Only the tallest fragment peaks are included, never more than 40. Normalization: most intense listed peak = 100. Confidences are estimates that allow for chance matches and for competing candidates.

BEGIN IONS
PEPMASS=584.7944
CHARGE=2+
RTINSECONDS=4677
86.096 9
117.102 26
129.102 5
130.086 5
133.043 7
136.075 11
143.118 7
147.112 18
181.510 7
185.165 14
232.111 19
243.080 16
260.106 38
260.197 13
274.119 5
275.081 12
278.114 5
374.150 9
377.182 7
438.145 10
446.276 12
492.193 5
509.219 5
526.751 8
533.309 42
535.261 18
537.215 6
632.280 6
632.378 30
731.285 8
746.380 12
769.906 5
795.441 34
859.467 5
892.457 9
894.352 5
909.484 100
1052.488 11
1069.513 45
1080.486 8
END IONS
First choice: VC[Carbamidomethyl]NYVSWIK, probability 99%
Mods: carbamidomethylation on C2
Theoretical neutral mass: 1167.5747 Da
Intensity explained: 80%
Bonds covered: 8 of 8
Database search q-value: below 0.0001
From protein: Serine protease 1 (PRSS1, P00760)
Measured neutral mass: 1167.574 Da
Residues whose order the peaks leave open: none
Interpreted peaks: immonium L/I = 86.096, y1-H2O = 129.102, y1-NH3 = 130.086, immonium C(cam) = 133.043, immonium Y = 136.075, y1 = 147.112, a2 = 232.111, b2 = 260.106, y2 = 260.197, internal SW = 274.119, internal C[Carbamidomethyl]N = 275.081, internal NY = 278.114, b3 = 374.150, internal NYV = 377.182, internal C[Carbamidomethyl]NY = 438.145, y3 = 446.276, a4 = 509.219, y8-NH3++ = 526.751, y4 = 533.309, y8++ = 535.261, b4 = 537.215, y5 = 632.378, y6 = 795.441, y7-NH3 = 892.457, y7 = 909.484, y8-NH3 = 1052.488, y8 = 1069.513

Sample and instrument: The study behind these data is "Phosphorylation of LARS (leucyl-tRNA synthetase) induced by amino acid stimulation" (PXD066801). The specimen is from Homo sapiens. Experimental condition: strain: HEK293T; material: cells; genotype: overexpression of FLAG-tagged LARS; extract: anti-FLAG affinity purification, in-gel digest of LARS band. Peptides were produced with trypsin as the protease. Data acquired on Orbitrap Eclipse.